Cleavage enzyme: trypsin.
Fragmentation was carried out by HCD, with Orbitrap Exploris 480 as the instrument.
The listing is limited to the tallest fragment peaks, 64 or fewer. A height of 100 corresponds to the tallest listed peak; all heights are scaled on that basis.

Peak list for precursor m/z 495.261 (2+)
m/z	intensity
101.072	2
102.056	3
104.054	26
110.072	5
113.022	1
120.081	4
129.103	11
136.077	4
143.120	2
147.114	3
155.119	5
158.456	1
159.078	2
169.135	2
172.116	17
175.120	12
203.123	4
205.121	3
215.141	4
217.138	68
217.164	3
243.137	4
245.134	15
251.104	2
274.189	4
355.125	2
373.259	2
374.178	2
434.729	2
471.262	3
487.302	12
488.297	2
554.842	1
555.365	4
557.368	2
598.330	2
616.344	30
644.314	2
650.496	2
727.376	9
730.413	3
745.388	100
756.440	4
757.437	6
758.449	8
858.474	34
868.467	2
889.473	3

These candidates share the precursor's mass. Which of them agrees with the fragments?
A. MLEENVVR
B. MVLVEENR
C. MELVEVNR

Which one? A, MLEENVVR.

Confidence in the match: high
Interpreted peaks:
y1	175.120
y2	274.189
y3	373.259
y4	487.302
y5	616.344
y6	745.388
y7	858.474
b2	245.134
b3	374.178
y5-H2O	598.330
y6-H2O	727.376
a2	217.138
LE-CO internal	215.141
LE internal	243.137
immonium E	102.056
immonium M	104.054